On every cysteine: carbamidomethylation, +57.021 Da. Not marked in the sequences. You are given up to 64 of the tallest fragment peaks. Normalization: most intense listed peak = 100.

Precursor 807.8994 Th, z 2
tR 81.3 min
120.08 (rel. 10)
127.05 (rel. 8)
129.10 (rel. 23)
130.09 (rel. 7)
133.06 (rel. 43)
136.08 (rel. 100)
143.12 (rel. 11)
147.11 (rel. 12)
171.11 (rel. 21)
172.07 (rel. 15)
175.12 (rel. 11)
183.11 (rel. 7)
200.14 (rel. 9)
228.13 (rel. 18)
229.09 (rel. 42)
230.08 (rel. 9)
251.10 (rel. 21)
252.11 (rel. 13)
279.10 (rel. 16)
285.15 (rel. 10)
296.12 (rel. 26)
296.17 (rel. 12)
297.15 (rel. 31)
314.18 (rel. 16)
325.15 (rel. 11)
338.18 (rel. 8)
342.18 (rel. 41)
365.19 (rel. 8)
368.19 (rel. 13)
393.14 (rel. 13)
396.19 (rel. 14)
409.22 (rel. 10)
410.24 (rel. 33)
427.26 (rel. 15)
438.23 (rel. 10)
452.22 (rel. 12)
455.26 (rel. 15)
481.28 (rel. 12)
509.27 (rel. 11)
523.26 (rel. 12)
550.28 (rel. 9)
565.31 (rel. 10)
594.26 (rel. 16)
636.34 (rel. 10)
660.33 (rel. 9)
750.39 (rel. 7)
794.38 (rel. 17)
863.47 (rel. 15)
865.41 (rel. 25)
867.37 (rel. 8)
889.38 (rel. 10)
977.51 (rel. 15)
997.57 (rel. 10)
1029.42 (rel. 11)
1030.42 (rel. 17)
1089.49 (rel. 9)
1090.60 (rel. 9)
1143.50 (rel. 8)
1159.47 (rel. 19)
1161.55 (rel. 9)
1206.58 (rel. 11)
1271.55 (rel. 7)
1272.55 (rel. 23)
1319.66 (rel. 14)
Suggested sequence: LGGNLASIHNINDYN
Posterior probability: 0.99
Elemental formula: C69H107N21O24
Calculated monoisotopic mass: 1613.7798 Da
Mass error: +2.8 ppm
Cleavages seen: 11 of 14
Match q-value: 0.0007
Specificity: one end was not made by the enzyme
Order not fixed by the main ion series: L1-G2, S7-I8, N12-D13
Fragment assignments:
y1: 133.06
immonium Y: 136.08
a2: 143.12
b2: 171.11
GN internal: 172.07
a3: 200.14
b3: 228.13
GGN internal: 229.09
ND internal: 230.08
HN internal: 252.11
y2-NH3: 279.10
GNL internal: 285.15
y2: 296.12
a4: 314.18
b4-NH3: 325.15
SIH internal: 338.18
b4: 342.18
IHN internal: 365.19
y3-H2O: 393.14
ASIH internal: 409.22
a5: 427.26
b5-NH3: 438.23
SIHN internal: 452.22
b5: 455.26
b6-NH3: 509.27
b13++: 660.33
b9: 863.47
y7: 889.38
b10: 977.51
y9: 1089.49
b11: 1090.60
y10-NH3: 1143.50
b13: 1319.66

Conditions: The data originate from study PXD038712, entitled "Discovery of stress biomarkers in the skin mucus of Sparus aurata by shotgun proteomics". The sample was obtained from Sparus aurata. Conditions of this sample: material: skin mucus; treatment: hypoxia. Digest: trypsin. Spectra were acquired on Q Exactive.